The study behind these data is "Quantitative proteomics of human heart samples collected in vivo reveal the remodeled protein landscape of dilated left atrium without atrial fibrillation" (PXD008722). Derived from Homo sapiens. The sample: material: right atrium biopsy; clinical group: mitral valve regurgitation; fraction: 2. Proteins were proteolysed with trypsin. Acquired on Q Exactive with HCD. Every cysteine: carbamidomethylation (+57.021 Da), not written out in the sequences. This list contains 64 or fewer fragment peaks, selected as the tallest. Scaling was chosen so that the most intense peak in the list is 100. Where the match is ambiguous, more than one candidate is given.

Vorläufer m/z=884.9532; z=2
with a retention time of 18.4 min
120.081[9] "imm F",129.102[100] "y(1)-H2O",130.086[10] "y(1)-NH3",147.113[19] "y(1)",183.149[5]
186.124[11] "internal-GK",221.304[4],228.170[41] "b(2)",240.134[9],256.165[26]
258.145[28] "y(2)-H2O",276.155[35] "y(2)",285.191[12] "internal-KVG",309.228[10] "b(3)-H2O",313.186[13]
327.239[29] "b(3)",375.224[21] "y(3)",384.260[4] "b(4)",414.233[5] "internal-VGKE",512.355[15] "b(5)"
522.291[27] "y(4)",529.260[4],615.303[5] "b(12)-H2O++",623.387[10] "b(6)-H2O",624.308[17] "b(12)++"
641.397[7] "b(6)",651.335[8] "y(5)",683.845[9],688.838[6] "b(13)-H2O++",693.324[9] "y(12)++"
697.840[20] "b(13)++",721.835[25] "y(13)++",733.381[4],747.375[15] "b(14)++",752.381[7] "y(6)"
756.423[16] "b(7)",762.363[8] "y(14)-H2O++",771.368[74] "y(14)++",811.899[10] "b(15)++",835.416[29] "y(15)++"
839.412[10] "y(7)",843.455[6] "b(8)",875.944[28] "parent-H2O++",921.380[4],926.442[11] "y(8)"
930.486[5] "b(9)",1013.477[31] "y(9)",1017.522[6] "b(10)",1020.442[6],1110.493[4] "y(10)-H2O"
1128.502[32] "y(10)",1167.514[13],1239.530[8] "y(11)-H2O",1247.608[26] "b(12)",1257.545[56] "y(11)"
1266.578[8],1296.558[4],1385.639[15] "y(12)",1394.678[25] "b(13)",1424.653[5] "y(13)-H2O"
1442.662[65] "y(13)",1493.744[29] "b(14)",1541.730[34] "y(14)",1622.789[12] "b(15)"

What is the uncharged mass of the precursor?
By the relation M = (m/z − 1.00728) × 2, M is 1767.892 Da.

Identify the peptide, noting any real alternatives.
VKVGKEDSSSTEFVEK
How sure: very strong, 99%

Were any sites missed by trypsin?
2; cleavage was missed after K2 and K5.

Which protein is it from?
Sorting nexin-2 (SNX2, O60749), residues 219 to 234.

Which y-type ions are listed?
y1, y2, y3, y4, y5, y6, y7, y8, y9, y10, y11, y12, y13, y14 and y15.